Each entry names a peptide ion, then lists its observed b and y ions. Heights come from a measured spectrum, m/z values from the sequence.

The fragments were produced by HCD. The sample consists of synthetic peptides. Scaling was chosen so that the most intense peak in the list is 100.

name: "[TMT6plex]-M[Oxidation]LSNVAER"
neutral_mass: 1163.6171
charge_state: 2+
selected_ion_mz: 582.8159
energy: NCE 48
mzs: [175.119, 304.162, 375.199, 377.206, 474.267, 490.290, 577.322, 588.310, 675.342, 691.365, 788.426, 790.433]
intensities: [100.0, 6.0, 7.0, 6.0, 5.0, 3.0, 1.0, 13.0, 10.0, 5.0, 9.0, 2.0]
assignment: ["y1", "y2", "y3", "b1", "y4", "b2", "b3", "y5", "y6", "b4", "y7", "b5"]

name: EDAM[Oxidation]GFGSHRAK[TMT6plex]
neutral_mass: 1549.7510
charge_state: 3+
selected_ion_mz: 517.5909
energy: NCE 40
mzs: [245.077, 302.211, 316.114, 370.740, 376.276, 414.256, 442.767, 447.313, 516.301, 544.812, 618.329]
intensities: [13.0, 5.0, 6.0, 11.0, 14.0, 7.0, 63.0, 23.0, 29.0, 100.0, 6.0]
assignment: ["b2", "y3^2", "b3", "y4^2", "y1", "y5^2", "y6^2", "y2", "y7^2", "y8^2", "y9^2"]

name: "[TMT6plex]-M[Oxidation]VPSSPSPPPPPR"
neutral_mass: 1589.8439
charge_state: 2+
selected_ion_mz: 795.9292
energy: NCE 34
mzs: [175.119, 272.172, 369.224, 377.206, 466.277, 476.274, 563.330, 660.383, 747.391, 844.468, 931.476, 1018.532, 1115.584, 1214.653]
intensities: [7.0, 5.0, 4.0, 52.0, 8.0, 38.0, 6.0, 28.0, 11.0, 24.0, 16.0, 5.0, 100.0, 16.0]
assignment: ["y1", "y2", "y3", "b1", "y4", "b2", "y5", "y6", "b5", "y8", "b7", "y10", "y11", "y12"]

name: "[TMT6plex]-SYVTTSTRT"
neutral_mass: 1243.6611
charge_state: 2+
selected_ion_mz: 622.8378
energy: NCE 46
mzs: [276.167, 317.202, 377.214, 464.246, 480.266, 563.309, 565.294, 579.334, 666.342, 680.382, 765.410, 781.429, 868.461, 928.473, 969.509]
intensities: [12.0, 45.0, 6.0, 13.0, 100.0, 4.0, 16.0, 79.0, 8.0, 44.0, 8.0, 15.0, 9.0, 7.0, 9.0]
assignment: ["y2", "b1", "y3", "y4", "b2", "b8^2", "y5", "b3", "y6", "b4", "y7", "b5", "b6", "y8", "b7"]

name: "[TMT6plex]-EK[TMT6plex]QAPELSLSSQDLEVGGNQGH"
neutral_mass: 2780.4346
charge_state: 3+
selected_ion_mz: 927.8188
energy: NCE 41
mzs: [156.077, 213.098, 341.157, 358.739, 359.213, 422.768, 455.200, 458.287, 506.813, 512.221, 569.243, 571.335, 627.877, 668.311, 671.393, 716.471, 727.935, 771.451, 814.967, 844.529, 878.996, 915.566, 936.509, 1141.662, 1254.746]
intensities: [80.0, 47.0, 6.0, 9.0, 11.0, 28.0, 9.0, 51.0, 11.0, 9.0, 27.0, 100.0, 40.0, 11.0, 57.0, 15.0, 16.0, 13.0, 4.0, 25.0, 5.0, 23.0, 17.0, 11.0, 5.0]
assignment: ["y1", "y2", "y3", "b2^2", "b1", "b3^2", "y4", "b4^2", "b5^2", "y5", "y6", "b6^2", "b7^2", "y7", "b8^2", "b2", "b9^2", "b10^2", "b11^2", "b3", "b12^2", "b4", "b13^2", "b6", "b7"]

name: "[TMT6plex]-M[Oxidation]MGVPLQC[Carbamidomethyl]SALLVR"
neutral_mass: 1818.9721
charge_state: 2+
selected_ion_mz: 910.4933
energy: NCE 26
mzs: [175.119, 274.187, 377.206, 387.271, 508.246, 565.268, 571.393, 578.829, 658.425, 664.336, 818.455, 874.473, 946.514, 1002.531, 1156.651, 1255.719, 1312.741, 1320.631, 1433.715, 1443.781, 1546.799, 1645.868]
intensities: [26.0, 3.0, 3.0, 5.0, 11.0, 6.0, 2.0, 2.0, 3.0, 69.0, 5.0, 7.0, 7.0, 7.0, 100.0, 7.0, 14.0, 4.0, 5.0, 8.0, 5.0, 7.0]
assignment: ["y1", "y2", "b1", "y3", "b2", "b3", "y5", "y10^2", "y6", "b4", "y7", "b6", "y8", "b7", "y10", "y11", "y12", "b10", "b11", "y13", "b12", "b13"]

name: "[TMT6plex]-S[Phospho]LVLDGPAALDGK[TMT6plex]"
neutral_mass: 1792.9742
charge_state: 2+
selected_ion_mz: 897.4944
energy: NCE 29
mzs: [376.276, 397.169, 433.297, 510.253, 548.324, 609.321, 661.408, 722.405, 732.445, 837.432, 894.453, 900.535, 957.557, 1072.584, 1133.581, 1185.668, 1284.736, 1361.692, 1397.820]
intensities: [18.0, 21.0, 87.0, 3.0, 14.0, 26.0, 12.0, 14.0, 10.0, 60.0, 6.0, 16.0, 100.0, 22.0, 3.0, 22.0, 6.0, 9.0, 4.0]
assignment: ["y1", "b1", "y2", "b2", "y3", "b3", "y4", "b4", "y5", "b5", "b6", "y7", "y8", "y9", "b9", "y10", "y11", "b11", "y12"]

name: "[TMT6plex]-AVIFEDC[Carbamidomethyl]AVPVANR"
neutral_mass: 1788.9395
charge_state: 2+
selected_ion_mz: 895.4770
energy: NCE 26
mzs: [175.119, 289.162, 301.207, 360.199, 400.276, 459.267, 513.360, 556.320, 655.389, 660.428, 726.426, 789.471, 886.456, 904.498, 1001.483, 1064.528, 1130.526, 1135.566, 1234.634, 1277.594, 1390.678, 1430.755, 1489.747, 1615.835]
intensities: [27.0, 7.0, 70.0, 12.0, 100.0, 2.0, 81.0, 92.0, 12.0, 25.0, 8.0, 24.0, 84.0, 52.0, 21.0, 7.0, 15.0, 19.0, 46.0, 32.0, 25.0, 3.0, 13.0, 3.0]
assignment: ["y1", "y2", "b1", "y3", "b2", "y4", "b3", "y5", "y6", "b4", "y7", "b5", "y8", "b6", "y9", "b7", "y10", "b8", "b9", "y11", "y12", "b11", "y13", "b13"]

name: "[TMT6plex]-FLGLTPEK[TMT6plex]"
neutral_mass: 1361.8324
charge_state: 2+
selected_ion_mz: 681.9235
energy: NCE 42
mzs: [376.276, 377.239, 490.323, 505.318, 547.344, 602.371, 660.428, 703.419, 761.476, 816.503, 873.524, 986.608]
intensities: [66.0, 100.0, 30.0, 7.0, 54.0, 79.0, 30.0, 17.0, 18.0, 3.0, 10.0, 6.0]
assignment: ["y1", "b1", "b2", "y2", "b3", "y3", "b4", "y4", "b5", "y5", "y6", "y7"]

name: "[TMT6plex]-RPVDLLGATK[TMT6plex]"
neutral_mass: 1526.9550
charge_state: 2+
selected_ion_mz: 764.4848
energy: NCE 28
mzs: [376.276, 386.271, 477.323, 548.361, 582.393, 605.382, 697.419, 718.466, 810.503, 831.550, 923.588, 946.577, 1051.646, 1142.698]
intensities: [20.0, 83.0, 12.0, 5.0, 5.0, 13.0, 100.0, 8.0, 4.0, 77.0, 3.0, 3.0, 2.0, 30.0]
assignment: ["y1", "b1", "y2", "y3", "b3", "y4", "b4", "y5", "b5", "y6", "b6", "y7", "b8", "y9"]

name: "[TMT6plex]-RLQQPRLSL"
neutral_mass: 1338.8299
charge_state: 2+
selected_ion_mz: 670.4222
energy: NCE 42
mzs: [132.102, 219.134, 332.218, 378.240, 386.271, 426.766, 488.319, 499.355, 504.817, 561.359, 585.372, 604.875, 627.414, 713.430, 755.473, 841.489, 852.525, 954.573]
intensities: [20.9, 55.8, 2.3, 46.5, 74.4, 23.3, 11.6, 23.3, 100.0, 16.3, 69.8, 55.8, 55.8, 27.9, 48.8, 58.2, 18.6, 62.8]
assignment: ["y1", "y2", "y3", "b4^2", "b1", "b5^2", "y4", "b2", "b6^2", "b7^2", "y5", "b8^2", "b3", "y6", "b4", "y7", "b5", "y8"]

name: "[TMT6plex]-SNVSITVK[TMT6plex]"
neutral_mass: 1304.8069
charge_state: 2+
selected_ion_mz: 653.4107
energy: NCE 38
mzs: [317.202, 376.276, 431.245, 475.344, 530.314, 576.392, 617.346, 689.476, 730.430, 776.508, 831.477, 875.576, 930.546, 989.619]
intensities: [39.0, 100.0, 71.0, 37.0, 48.0, 74.0, 64.0, 23.0, 36.0, 50.0, 35.0, 11.0, 16.0, 11.0]
assignment: ["b1", "y1", "b2", "y2", "b3", "y3", "b4", "y4", "b5", "y5", "b6", "y6", "b7", "y7"]